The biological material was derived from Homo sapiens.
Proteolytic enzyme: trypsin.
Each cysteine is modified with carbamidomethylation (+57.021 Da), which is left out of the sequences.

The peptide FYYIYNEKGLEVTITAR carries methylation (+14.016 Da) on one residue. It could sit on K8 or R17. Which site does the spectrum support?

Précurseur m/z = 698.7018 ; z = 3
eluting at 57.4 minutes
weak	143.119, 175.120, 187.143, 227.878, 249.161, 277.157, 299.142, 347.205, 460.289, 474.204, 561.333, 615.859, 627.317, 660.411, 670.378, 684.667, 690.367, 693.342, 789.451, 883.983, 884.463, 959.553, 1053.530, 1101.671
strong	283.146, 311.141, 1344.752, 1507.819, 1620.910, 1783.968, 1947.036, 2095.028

The modification is assigned to K8: FYYIYNEK(me)GLEVTITAR. K8 fits y1 at 175.120, y5 at 561.333 and y9 at 959.553; the alternative, R17, fails to.

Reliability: very likely
Annotation:
- 175.120: y1
- 249.161: int(YI-28)
- 277.157: int(YI)
- 283.146: a2
- 311.141: b2
- 347.205: y3
- 460.289: y4
- 474.204: b3
- 561.333: y5
- 615.859: y11^2+
- 660.411: y6
- 789.451: y7
- 883.983: y15-17^2+
- 959.553: y9
- 1101.671: y10
- 1344.752: y12
- 1507.819: y13
- 1620.910: y14
- 1783.968: y15
- 1947.036: y16